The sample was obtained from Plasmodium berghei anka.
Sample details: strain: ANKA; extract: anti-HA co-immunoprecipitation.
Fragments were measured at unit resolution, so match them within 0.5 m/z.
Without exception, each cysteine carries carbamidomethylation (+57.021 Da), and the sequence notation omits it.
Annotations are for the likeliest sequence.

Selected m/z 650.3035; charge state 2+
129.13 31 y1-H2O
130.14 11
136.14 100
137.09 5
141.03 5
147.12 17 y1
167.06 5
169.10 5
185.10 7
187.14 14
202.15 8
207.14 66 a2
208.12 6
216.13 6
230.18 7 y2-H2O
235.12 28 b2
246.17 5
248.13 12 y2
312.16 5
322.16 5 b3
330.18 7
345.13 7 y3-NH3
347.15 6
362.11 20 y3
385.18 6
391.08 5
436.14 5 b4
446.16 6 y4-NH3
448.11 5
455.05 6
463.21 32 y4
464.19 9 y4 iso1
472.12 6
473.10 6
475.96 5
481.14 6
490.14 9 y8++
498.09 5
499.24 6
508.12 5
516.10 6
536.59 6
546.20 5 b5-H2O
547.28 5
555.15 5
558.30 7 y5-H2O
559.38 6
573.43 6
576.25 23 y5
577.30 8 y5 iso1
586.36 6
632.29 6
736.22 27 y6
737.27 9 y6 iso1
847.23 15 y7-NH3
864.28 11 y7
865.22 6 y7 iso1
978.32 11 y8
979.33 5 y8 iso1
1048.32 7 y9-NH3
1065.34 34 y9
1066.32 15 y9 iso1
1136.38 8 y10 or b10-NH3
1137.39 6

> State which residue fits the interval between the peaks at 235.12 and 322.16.
The separation is 87.04, consistent with serine (S) at residue mass 87.03.

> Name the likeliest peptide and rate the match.
YASNQCLTNTK
Confidence in the match: 99%

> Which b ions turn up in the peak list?
b2, b3 and b4.

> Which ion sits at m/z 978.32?
m/z 978.32, ion y8, the last 8 residues (NQCLTNTK), charge 1+.